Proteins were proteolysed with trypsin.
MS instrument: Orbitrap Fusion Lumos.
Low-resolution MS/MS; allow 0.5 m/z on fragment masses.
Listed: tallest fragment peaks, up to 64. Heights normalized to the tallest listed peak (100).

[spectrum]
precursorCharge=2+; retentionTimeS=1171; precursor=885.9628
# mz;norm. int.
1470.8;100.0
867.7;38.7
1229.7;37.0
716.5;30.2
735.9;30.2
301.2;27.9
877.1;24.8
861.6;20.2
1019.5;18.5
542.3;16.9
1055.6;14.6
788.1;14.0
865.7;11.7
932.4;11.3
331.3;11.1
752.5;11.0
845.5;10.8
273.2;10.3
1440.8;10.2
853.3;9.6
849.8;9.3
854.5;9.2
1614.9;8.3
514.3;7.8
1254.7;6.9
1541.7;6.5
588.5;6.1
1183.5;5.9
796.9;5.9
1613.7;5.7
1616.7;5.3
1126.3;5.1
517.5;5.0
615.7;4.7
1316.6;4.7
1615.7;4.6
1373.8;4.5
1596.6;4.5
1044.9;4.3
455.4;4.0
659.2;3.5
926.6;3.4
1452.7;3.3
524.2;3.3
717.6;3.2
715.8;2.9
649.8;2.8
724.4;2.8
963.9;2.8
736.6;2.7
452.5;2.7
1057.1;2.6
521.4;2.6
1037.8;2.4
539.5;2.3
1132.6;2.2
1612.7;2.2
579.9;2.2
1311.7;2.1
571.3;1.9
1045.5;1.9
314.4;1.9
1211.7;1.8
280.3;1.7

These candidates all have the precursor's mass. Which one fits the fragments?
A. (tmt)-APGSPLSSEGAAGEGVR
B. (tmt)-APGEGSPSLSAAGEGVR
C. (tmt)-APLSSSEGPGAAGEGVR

A; (tmt)-APGSPLSSEGAAGEGVR. The b and y ions that match come to 26 for A, 15 for B and 15 for C.

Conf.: firm, 99%
Marked peaks: a1 at 273.2; b1 at 301.2; y3 at 331.3; b3 at 455.4; a4 at 514.3; y5 at 517.5; b4-H2O at 524.2; b4 at 542.3; y6-NH3 at 571.3; y6 at 588.5; y14-H2O²⁺ at 649.8; y8 at 716.5; y8 iso1 at 717.6; y16²⁺ at 735.9; b6 at 752.5; y9 at 845.5; parent-H2O²⁺ at 877.1; b8 at 926.6; y10 at 932.4; y11 at 1019.5; b9 at 1055.6; y12 at 1132.6; b11 at 1183.5; y13-H2O at 1211.7; y13 at 1229.7; b12 at 1254.7; b13 at 1311.7; y14 at 1316.6; y15 at 1373.8; b14 at 1440.8; y16 at 1470.8